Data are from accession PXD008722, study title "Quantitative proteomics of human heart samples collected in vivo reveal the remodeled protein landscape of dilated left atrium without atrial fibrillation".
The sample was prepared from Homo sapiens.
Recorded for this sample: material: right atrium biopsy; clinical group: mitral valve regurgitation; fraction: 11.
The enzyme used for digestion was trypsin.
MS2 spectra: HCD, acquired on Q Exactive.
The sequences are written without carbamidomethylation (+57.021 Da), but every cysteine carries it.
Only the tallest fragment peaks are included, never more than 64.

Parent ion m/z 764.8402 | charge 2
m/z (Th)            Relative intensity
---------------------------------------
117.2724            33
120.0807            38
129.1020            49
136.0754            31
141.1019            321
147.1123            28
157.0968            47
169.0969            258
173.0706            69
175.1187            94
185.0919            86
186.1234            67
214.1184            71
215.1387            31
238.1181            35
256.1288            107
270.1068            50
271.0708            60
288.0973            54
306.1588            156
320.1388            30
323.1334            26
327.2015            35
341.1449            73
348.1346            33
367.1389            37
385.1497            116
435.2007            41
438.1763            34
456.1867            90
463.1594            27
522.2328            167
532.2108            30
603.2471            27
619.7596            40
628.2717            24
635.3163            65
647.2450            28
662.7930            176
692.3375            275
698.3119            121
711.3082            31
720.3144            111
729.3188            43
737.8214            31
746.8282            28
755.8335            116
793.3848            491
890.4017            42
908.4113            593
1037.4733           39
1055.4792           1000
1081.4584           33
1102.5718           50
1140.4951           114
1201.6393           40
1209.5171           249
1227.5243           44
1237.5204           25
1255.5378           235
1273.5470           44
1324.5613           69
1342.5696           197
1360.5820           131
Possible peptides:
  APSW(+31.99)FDTGLSEMR 90%
Mods: dioxidation on W4
Chemical formula: C66H97N17O23S
Calculated monoisotopic mass: 1527.6664 Da
Intensity explained: 70%
Protein's organism: Homo sapiens
Measured neutral mass: 1527.666 Da
Order taken from the database: none
Marked peaks:
175.1187 y1
306.1588 y2
435.2007 y3
522.2328 y4
635.3163 y5
692.3375 y6
793.3848 y7
908.4113 y8
1055.4792 y9
1273.5470 y10
1360.5820 y11
729.3188 y12 2+
169.0969 b2
256.1288 b3
890.4017 y8-H2O
1037.4733 y9-H2O
1255.5378 y10-H2O
628.2717 y10-H2O 2+
1342.5696 y11-H2O
720.3144 y12-H2O 2+
238.1181 b3-H2O
456.1867 b4-H2O
141.1019 a2
755.8335 precursor-H2O 2+
157.0968 PS-CO internal
185.0919 PS internal
120.0807 F immonium